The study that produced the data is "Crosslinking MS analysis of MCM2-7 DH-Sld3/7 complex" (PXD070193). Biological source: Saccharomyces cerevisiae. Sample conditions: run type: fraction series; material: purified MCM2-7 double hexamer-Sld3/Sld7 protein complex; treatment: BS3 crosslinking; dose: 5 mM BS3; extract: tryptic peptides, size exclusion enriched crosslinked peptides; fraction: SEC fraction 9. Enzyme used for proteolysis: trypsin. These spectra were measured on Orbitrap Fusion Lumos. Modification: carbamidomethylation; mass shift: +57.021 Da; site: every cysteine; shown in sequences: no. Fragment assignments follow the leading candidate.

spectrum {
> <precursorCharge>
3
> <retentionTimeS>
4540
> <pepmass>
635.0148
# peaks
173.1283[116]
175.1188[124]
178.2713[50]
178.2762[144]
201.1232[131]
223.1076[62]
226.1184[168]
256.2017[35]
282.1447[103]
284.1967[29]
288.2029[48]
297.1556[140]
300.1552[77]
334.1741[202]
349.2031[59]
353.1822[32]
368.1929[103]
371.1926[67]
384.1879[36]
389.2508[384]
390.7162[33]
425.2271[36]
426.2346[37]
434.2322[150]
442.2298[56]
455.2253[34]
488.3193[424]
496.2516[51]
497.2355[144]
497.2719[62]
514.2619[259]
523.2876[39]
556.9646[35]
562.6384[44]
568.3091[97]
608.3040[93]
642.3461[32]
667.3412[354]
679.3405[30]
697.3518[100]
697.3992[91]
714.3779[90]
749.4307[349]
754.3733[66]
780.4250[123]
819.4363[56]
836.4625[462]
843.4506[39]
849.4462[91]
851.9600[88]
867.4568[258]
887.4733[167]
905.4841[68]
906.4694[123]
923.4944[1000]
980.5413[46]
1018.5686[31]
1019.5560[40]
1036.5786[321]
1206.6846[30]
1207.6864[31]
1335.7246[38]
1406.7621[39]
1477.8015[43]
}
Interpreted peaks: y(1) +R (175.1188), y(2) +I (288.2029), y(3) +T (389.2508), y(4) +V (488.3193), y(6) +NF (749.4307), y(7) +S (836.4625), y(8) +S (923.4944), y(9) +L (1036.5786), y(10) +K(+42.01) (1206.6846), y(11) +E (1335.7246), y(12) +A (1406.7621), y(13) +A (1477.8015), y(15)(2+) +PQ (851.9600), b(2) +LS (201.1232), b(4) +PQ (426.2346), b(5) +A (497.2719), b(6) +A (568.3091), b(7) +E (697.3518), b(8) +K(+42.01) (867.4568), b(8)(2+) (434.2322), b(9) +L (980.5413), y(7)-NH3 (819.4363), y(8)-H2O (905.4841), y(8)-NH3 (906.4694), y(9)-H2O (1018.5686), y(9)-NH3 (1019.5560), y(15)-NH3(2+) (843.4506), b(7)-H2O (679.3405), b(8)-H2O (849.4462), b(8)-H2O(2+) (425.2271), a(2) (173.1283), internal PQ (226.1184), internal K(+42.01)L-CO (256.2017), internal EK(+42.01)-H2O (282.1447), internal K(+42.01)L (284.1967), internal PQA (297.1556), internal EK(+42.01) (300.1552), internal AEK(+42.01)-H2O (353.1822), internal PQAA (368.1929), internal AEK(+42.01) (371.1926), internal SPQA (384.1879), internal AAEK(+42.01) (442.2298), internal PQAAE (497.2355), internal PQAAEK(+42.01) (667.3412), y(10) 13C (1207.6864)
Likeliest peptide: LSPQAAEK(+42.01)LSSNFVTIR
Confidence: 90%
Lower-ranked matches: n/a
PTMs: acetylation on K8 | Intensity explained: 79% | Bond coverage: 13 of 16 | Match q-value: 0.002 | Organism: Saccharomyces cerevisiae | Stretches of unproven order: L1-S2, P3-Q4, N12-F13